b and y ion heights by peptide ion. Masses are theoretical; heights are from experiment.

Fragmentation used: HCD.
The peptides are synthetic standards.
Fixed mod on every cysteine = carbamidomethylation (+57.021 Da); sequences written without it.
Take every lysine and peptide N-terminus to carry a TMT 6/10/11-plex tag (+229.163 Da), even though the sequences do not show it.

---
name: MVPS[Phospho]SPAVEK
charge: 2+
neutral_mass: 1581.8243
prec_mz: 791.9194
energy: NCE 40
msms:
  - [361.21, 1.00, "b1"]
  - [460.28, 0.46, "b2"]
  - [376.28, 0.28, "y1"]
  - [505.32, 0.20, "y2"]
  - [772.48, 0.15, "y5"]
  - [604.39, 0.09, "y3"]
  - [859.51, 0.06, "y6"]
  - [675.42, 0.03, "y4"]
  - [386.74, 0.01, "y5²⁺"]

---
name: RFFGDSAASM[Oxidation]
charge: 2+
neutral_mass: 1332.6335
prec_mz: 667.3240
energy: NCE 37
msms:
  - [426.73, 1.00, "b5²⁺"]
  - [505.77, 0.57, "b7²⁺"]
  - [852.46, 0.55, "b5"]
  - [166.05, 0.44, "y1"]
  - [541.29, 0.40, "b8²⁺"]
  - [253.09, 0.33, "y2"]
  - [470.25, 0.32, "b6²⁺"]
  - [1010.53, 0.31, "b7"]
  - [939.49, 0.25, "b6"]
  - [1081.56, 0.21, "b8"]
  - [584.80, 0.16, "b9²⁺"]
  - [386.27, 0.10, "b1"]
  - [1168.59, 0.05, "b9"]
  - [324.12, 0.04, "y3"]

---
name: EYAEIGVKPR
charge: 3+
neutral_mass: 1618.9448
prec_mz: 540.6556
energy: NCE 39
msms:
  - [449.81, 1.00, "y6²⁺"]
  - [722.36, 0.63, "b4"]
  - [272.17, 0.47, "y2"]
  - [359.21, 0.40, "b1"]
  - [593.31, 0.35, "b3"]
  - [522.28, 0.31, "b2"]
  - [631.38, 0.31, "y9²⁺"]
  - [674.90, 0.31, "b8²⁺"]
  - [175.12, 0.27, "y1"]
  - [785.52, 0.19, "y5"]
  - [892.46, 0.16, "b6"]
  - [393.26, 0.13, "y5²⁺"]
  - [549.85, 0.11, "y8²⁺"]
  - [629.43, 0.08, "y3"]
  - [898.60, 0.08, "y6"]
  - [364.75, 0.06, "y4²⁺"]
  - [835.44, 0.06, "b5"]
  - [991.53, 0.06, "b7"]
  - [1027.65, 0.06, "y7"]
  - [1098.68, 0.06, "y8"]
  - [315.22, 0.05, "y3²⁺"]
  - [728.50, 0.03, "y4"]
  - [1261.75, 0.03, "y9"]

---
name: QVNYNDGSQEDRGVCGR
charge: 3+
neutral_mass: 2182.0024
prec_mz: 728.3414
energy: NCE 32
msms:
  - [610.78, 1.00, "y11²⁺"]
  - [358.23, 0.47, "b1"]
  - [352.68, 0.45, "y6²⁺"]
  - [571.34, 0.44, "b3"]
  - [548.26, 0.34, "y5"]
  - [963.47, 0.32, "b6"]
  - [457.30, 0.25, "b2"]
  - [410.20, 0.16, "y7²⁺"]
  - [175.12, 0.15, "y1"]
  - [734.40, 0.15, "b4"]
  - [392.17, 0.12, "y3"]
  - [913.40, 0.12, "y16²⁺"]
  - [848.45, 0.09, "b5"]
  - [1004.95, 0.09, "b16²⁺"]
  - [232.14, 0.08, "y2"]
  - [668.29, 0.08, "y12²⁺"]
  - [704.36, 0.06, "y6"]
  - [491.24, 0.05, "y4"]
  - [863.86, 0.05, "y15²⁺"]
  - [806.84, 0.04, "y14²⁺"]
  - [1107.53, 0.04, "b8"]
  - [1220.54, 0.04, "y11"]
  - [538.75, 0.03, "y9²⁺"]
  - [725.31, 0.03, "y13²⁺"]
  - [819.39, 0.03, "y7"]
  - [1020.49, 0.03, "b7"]
  - [1479.65, 0.03, "b11"]
  - [818.38, 0.02, "b12²⁺"]
  - [846.89, 0.02, "b13²⁺"]
  - [896.43, 0.02, "b14²⁺"]
  - [1235.59, 0.02, "b9"]
  - [1364.63, 0.02, "b10"]
  - [474.72, 0.01, "y8²⁺"]
  - [976.44, 0.01, "b15²⁺"]

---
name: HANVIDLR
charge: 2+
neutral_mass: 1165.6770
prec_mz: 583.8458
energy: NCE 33
msms:
  - [288.20, 1.00, "y2"]
  - [879.49, 0.57, "b6"]
  - [175.12, 0.09, "y1"]
  - [552.31, 0.08, "b3"]
  - [367.23, 0.07, "b1"]
  - [440.25, 0.05, "b6²⁺"]
  - [651.38, 0.05, "b4"]
  - [764.46, 0.05, "b5"]
  - [800.46, 0.05, "y7"]
  - [438.27, 0.04, "b2"]
  - [326.19, 0.02, "b4²⁺"]
  - [992.57, 0.02, "b7"]
  - [729.43, 0.01, "y6"]

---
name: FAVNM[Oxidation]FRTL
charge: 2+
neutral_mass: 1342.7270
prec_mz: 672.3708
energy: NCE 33
msms:
  - [377.24, 1.00, "b1"]
  - [547.34, 0.79, "b3"]
  - [661.39, 0.73, "b4"]
  - [448.28, 0.72, "b2"]
  - [556.30, 0.65, "b7²⁺"]
  - [233.15, 0.44, "y2"]
  - [967.50, 0.43, "y8"]
  - [808.42, 0.36, "b5"]
  - [536.32, 0.30, "y4"]
  - [606.82, 0.30, "b8²⁺"]
  - [797.40, 0.20, "y6"]
  - [389.25, 0.14, "y3"]
  - [896.47, 0.14, "y7"]
  - [955.49, 0.12, "b6"]
  - [132.10, 0.05, "y1"]

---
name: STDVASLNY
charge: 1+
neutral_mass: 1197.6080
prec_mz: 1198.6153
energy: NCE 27
msms:
  - [703.38, 1.00, "b5"]
  - [1017.54, 0.98, "b8"]
  - [903.50, 0.94, "b7"]
  - [790.41, 0.90, "b6"]
  - [533.28, 0.89, "b3"]
  - [632.35, 0.74, "b4"]
  - [418.25, 0.10, "b2"]
  - [317.20, 0.07, "b1"]
  - [296.12, 0.02, "y2"]
  - [882.42, 0.01, "y8"]

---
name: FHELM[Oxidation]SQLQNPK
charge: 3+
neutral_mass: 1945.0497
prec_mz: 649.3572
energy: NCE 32
msms:
  - [473.33, 1.00, "y2"]
  - [452.23, 0.45, "b5²⁺"]
  - [559.78, 0.38, "b7²⁺"]
  - [587.37, 0.33, "y3"]
  - [376.28, 0.23, "y1"]
  - [715.43, 0.23, "y4"]
  - [643.34, 0.19, "b3"]
  - [378.72, 0.18, "b4²⁺"]
  - [495.75, 0.18, "b6²⁺"]
  - [756.42, 0.18, "b4"]
  - [616.32, 0.16, "b8²⁺"]
  - [322.17, 0.13, "b3²⁺"]
  - [828.51, 0.13, "y5"]
  - [237.17, 0.11, "y2²⁺"]
  - [514.30, 0.11, "b2"]
  - [903.46, 0.10, "b5"]
  - [1118.55, 0.06, "b7"]
  - [680.35, 0.05, "b9²⁺"]
  - [990.49, 0.05, "b6"]
  - [1043.60, 0.04, "y7"]
  - [1231.63, 0.04, "b8"]
  - [377.24, 0.03, "b1"]
  - [737.37, 0.02, "b10²⁺"]
  - [257.65, 0.01, "b2²⁺"]
  - [956.57, 0.01, "y6"]
  - [1359.69, 0.01, "b9"]

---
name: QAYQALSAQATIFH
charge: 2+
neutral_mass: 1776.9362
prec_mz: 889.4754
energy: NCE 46
msms:
  - [156.08, 1.00, "y1"]
  - [429.27, 0.57, "b2"]
  - [720.39, 0.54, "b4"]
  - [358.23, 0.47, "b1"]
  - [791.42, 0.43, "b5"]
  - [592.33, 0.40, "b3"]
  - [303.15, 0.16, "y2"]
  - [904.51, 0.09, "b6"]
  - [991.54, 0.06, "b7"]
  - [1062.58, 0.02, "b8"]

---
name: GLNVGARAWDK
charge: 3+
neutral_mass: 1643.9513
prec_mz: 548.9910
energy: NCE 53
msms:
  - [514.32, 1.00, "b3"]
  - [287.19, 0.58, "b1"]
  - [400.28, 0.50, "b2"]
  - [376.28, 0.49, "y1"]
  - [670.41, 0.20, "b5"]
  - [491.30, 0.19, "y2"]
  - [613.39, 0.12, "b4"]
  - [741.45, 0.09, "b6"]
  - [677.38, 0.05, "y3"]
  - [748.42, 0.05, "y4"]
  - [449.28, 0.03, "b7²⁺"]
  - [566.33, 0.02, "y8²⁺"]

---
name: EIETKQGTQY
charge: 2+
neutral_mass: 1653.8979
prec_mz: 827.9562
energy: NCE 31
msms:
  - [737.42, 1.00, "b9²⁺"]
  - [673.39, 0.51, "b8²⁺"]
  - [359.21, 0.44, "b1"]
  - [594.36, 0.39, "b6²⁺"]
  - [601.34, 0.34, "b3"]
  - [1054.57, 0.31, "y7"]
  - [1296.70, 0.31, "y9"]
  - [622.87, 0.28, "b7²⁺"]
  - [472.30, 0.23, "b2"]
  - [1183.62, 0.23, "y8"]
  - [530.33, 0.22, "b5²⁺"]
  - [953.53, 0.19, "y6"]
  - [702.39, 0.14, "b4"]
  - [1059.65, 0.08, "b5"]
  - [1187.70, 0.06, "b6"]
  - [310.14, 0.04, "y2"]
  - [1244.73, 0.04, "b7"]
  - [1345.77, 0.04, "b8"]
  - [596.27, 0.03, "y5"]

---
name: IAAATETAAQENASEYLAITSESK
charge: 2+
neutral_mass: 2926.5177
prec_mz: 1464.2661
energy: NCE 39
msms:
  - [414.29, 1.00, "b2"]
  - [780.43, 0.98, "y5"]
  - [485.33, 0.92, "b3"]
  - [463.31, 0.82, "y2"]
  - [343.25, 0.80, "b1"]
  - [786.46, 0.78, "b6"]
  - [556.37, 0.76, "b4"]
  - [657.41, 0.63, "b5"]
  - [964.55, 0.63, "y7"]
  - [679.38, 0.60, "y4"]
  - [958.54, 0.60, "b8"]
  - [887.50, 0.58, "b7"]
  - [893.51, 0.50, "y6"]
  - [376.28, 0.49, "y1"]
  - [1029.58, 0.45, "b9"]
  - [1077.64, 0.32, "y8"]
  - [1240.70, 0.26, "y9"]
  - [1157.64, 0.22, "b10"]
  - [1456.77, 0.20, "y11"]
  - [592.35, 0.17, "y3"]
  - [1369.74, 0.16, "y10"]
  - [1400.72, 0.15, "b12"]
  - [1286.68, 0.12, "b11"]
  - [1471.76, 0.12, "b13"]

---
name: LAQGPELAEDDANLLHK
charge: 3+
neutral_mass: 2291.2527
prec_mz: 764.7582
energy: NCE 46
msms:
  - [376.28, 1.00, "y1"]
  - [825.47, 0.92, "b6"]
  - [599.37, 0.90, "b4"]
  - [513.33, 0.70, "y2"]
  - [542.35, 0.59, "b3"]
  - [414.29, 0.49, "b2"]
  - [343.25, 0.44, "b1"]
  - [257.17, 0.30, "y2²⁺"]
  - [626.42, 0.19, "y3"]
  - [938.55, 0.17, "b7"]
  - [1009.59, 0.08, "b8"]
  - [739.50, 0.05, "y4"]
  - [696.42, 0.03, "b5"]
  - [1368.68, 0.03, "b11"]
  - [313.71, 0.02, "y3²⁺"]
  - [853.55, 0.02, "y5"]
  - [924.58, 0.01, "y6"]
  - [1138.63, 0.01, "b9"]
  - [1253.66, 0.01, "b10"]